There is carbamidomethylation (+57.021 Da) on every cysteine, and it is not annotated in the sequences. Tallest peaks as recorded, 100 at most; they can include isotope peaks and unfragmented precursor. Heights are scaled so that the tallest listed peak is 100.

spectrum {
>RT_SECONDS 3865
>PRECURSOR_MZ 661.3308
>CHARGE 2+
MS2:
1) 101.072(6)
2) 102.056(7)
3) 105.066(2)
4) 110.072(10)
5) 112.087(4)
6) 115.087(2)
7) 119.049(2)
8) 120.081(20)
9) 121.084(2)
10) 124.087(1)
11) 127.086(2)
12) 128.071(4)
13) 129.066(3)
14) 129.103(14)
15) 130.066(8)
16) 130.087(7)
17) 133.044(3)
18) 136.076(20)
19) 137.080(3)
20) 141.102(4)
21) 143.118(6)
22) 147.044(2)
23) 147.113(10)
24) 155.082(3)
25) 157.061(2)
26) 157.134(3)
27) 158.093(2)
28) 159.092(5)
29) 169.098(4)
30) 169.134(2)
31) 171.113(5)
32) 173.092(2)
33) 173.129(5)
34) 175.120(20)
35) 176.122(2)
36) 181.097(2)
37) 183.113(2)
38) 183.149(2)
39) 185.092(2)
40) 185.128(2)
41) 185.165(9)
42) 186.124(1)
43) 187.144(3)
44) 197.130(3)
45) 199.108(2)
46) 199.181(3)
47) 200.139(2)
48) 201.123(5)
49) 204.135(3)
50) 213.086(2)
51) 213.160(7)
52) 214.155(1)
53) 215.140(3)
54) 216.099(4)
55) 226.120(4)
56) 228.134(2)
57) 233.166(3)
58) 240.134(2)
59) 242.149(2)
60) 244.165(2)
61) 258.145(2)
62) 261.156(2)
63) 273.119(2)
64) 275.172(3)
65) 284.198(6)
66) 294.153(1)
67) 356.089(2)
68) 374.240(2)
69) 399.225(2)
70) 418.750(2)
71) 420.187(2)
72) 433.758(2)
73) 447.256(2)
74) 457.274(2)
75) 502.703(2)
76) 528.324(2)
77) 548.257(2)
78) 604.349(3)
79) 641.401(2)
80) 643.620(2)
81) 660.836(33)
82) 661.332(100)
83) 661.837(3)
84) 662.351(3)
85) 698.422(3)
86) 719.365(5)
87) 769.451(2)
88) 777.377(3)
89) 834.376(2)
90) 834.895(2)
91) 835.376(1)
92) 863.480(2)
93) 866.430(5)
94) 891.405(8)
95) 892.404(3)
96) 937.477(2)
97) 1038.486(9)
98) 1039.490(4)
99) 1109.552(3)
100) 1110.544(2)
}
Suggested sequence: LGIFGDTEDVAGK - 90%
Modifications: none | Mass error: -6.9 ppm | Intensity explained: 45% | Protein: Sarcoplasmic/endoplasmic reticulum calcium ATPase 3 (ATP2A3, Q93084) | Protein positions: 639-651 | Taxon: Homo sapiens
Identified fragments: 661.332 is parent++; 120.081 is imm F; 129.103 is y1-H2O; 147.113 is y1; 1038.486 is y10; 891.405 is y9; 102.056 is imm E; 130.087 is y1-NH3; 284.198 is b3; 143.118 is a2; 171.113 is b2; 719.365 is y7; 1039.490 is y10 isotope; 204.135 is y2; 275.172 is y3; 892.404 is y9 isotope; 661.837 is parent++ isotope; 374.240 is y4; 258.145 is y3-NH3; 834.376 is y8; 228.134 is VAG internal; 121.084 is imm F isotope; 186.124 is y2-H2O; 835.376 is y8 isotope

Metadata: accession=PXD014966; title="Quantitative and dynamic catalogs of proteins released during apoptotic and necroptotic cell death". organism=Homo sapiens. Conditions of this sample: time: 1 h; method: label-free. The digest was prepared with trypsin. Fragmentation mode: HCD.